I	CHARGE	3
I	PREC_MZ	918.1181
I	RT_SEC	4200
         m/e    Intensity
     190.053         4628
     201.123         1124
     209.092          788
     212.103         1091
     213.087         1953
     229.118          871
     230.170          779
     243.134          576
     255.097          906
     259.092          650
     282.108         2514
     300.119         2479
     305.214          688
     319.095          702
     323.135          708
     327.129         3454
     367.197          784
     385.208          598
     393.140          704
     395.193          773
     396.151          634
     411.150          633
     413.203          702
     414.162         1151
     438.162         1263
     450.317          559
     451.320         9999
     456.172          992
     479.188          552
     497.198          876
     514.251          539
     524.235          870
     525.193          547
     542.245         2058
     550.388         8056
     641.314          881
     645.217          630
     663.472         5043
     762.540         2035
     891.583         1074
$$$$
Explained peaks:
y1 451.320
y2 550.388
y3 663.472
y4 762.540
y5 891.583
b1 190.053
b2 319.095
b5 645.217
b2-CH4SO 255.097
SL internal 201.123
PN internal 212.103
PD internal 213.087
VE internal 229.118
LE internal 243.134
EE internal 259.092
PDS-H2O internal 282.108
PDS internal 300.119
PND internal 327.129
PDSL internal 413.203
PNDS internal 414.162
EPND internal 456.172
PDSLE internal 542.245
PDSLEV internal 641.314
cleaved tag 305.214
Rank 1: (ac)-M(ox)EPNDSTSTAVEEPDSLEVLVK(tmtpro)
Confidence in the match: 0.90
Modifications: acetylation on the N-terminus, oxidation on M1 and a TMTpro tag on K22; Monoisotopic mass: 2751.3333 Da; Bonds covered: 8 of 21; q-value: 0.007; Protein: Large proline-rich protein BAG6 (BAG6, P46379); Location: 1-22; Organism: Homo sapiens; Precursor neutral mass: 2751.332 Da

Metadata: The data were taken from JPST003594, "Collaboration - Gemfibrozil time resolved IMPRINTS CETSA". organism=Homo sapiens. Experimental condition: strain: PC3; fraction: 18. The digest was prepared with trypsin. Instrument: Q Exactive (fragmentation by HCD).